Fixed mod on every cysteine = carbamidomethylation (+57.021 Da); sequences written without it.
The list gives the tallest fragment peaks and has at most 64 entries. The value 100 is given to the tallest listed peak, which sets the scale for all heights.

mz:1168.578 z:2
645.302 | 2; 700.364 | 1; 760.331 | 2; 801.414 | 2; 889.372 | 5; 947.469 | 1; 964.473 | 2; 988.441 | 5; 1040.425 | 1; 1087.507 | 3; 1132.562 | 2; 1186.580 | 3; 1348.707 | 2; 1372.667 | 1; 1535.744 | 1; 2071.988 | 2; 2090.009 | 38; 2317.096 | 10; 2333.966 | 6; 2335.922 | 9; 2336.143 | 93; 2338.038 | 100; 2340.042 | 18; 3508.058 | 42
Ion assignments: 645.302 -> y5, 760.331 -> y6 +D, 889.372 -> y7 +E, 988.441 -> y8 +V, 1087.507 -> y9 +V, 1186.580 -> y10 +V, 1372.667 -> y12 +SV, 1535.744 -> y13 +Y, 2090.009 -> y18, 700.364 -> b6, 801.414 -> b7 +T, 964.473 -> b8 +Y, 1348.707 -> b12, 2071.988 -> y18-H2O, 1132.562 -> b10-H2O, 2336.143 -> prec
Peptide call: FVPLDQTYSVVVVEDNQNNR [firm, 99%]
Mods: none | Molecular formula: C102H158N28O35 | Calculated mass: 2335.1444 Da | From protein: Alpha-2-macroglobulin-like (LOC109108327, A0A8C1N7A8) | Position in protein: 172-191

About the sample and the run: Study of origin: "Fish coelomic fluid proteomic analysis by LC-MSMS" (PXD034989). Protein cleavage by trypsin. Tandem mass spectra were obtained on timsTOF Pro.